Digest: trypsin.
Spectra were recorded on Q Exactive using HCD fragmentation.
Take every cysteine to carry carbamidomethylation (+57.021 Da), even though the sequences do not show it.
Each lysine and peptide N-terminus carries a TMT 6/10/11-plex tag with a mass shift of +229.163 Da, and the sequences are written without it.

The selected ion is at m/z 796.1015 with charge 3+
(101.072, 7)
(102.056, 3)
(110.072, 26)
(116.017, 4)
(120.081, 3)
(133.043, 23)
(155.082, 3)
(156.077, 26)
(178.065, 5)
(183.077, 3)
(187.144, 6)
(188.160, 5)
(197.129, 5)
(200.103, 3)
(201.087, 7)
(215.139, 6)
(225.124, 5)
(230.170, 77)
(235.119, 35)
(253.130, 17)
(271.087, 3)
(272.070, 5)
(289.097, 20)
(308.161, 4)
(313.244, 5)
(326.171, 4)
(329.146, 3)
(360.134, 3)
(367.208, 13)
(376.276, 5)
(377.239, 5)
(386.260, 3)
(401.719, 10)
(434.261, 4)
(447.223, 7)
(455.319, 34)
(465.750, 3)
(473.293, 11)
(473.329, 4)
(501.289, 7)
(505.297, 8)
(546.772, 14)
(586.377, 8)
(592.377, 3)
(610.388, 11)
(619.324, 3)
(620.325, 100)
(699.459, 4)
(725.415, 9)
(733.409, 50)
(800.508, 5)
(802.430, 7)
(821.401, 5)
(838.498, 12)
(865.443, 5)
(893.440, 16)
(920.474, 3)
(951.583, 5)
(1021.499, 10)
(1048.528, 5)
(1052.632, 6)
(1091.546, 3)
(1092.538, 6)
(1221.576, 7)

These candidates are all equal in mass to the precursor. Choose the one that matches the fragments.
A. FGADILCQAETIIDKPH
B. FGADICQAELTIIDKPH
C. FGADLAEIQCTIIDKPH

B, namely FGADICQAELTIIDKPH.

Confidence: very strong, 99%
Annotated peaks: 156.077 y1+; 253.130 y2+; 610.388 y3+; 725.415 y4+; 838.498 y5+; 951.583 y6+; 1052.632 y7+; 377.239 b1+; 434.261 b2+; 505.297 b3+; 620.325 b4+; 733.409 b5+; 893.440 b6+; 1021.499 b7+; 1092.538 b8+; 1221.576 b9+; 235.119 y2-H2O+; 592.377 y3-H2O+; 865.443 a6+; 183.077 int. AE-H2O; 187.144 int. LT-CO; 197.129 int. LT-H2O; 200.103 int. QA; 201.087 int. AE; 215.139 int. LT; 289.097 int. CQ; 329.146 int. QAE; 360.134 int. CQA; 455.319 int. KP; 473.293 int. DK; 586.377 int. IDK; 699.459 int. IIDK; 101.072 imm Q; 102.056 imm E; 110.072 imm H; 120.081 imm F; 133.043 imm C(cam); 230.170 tag ion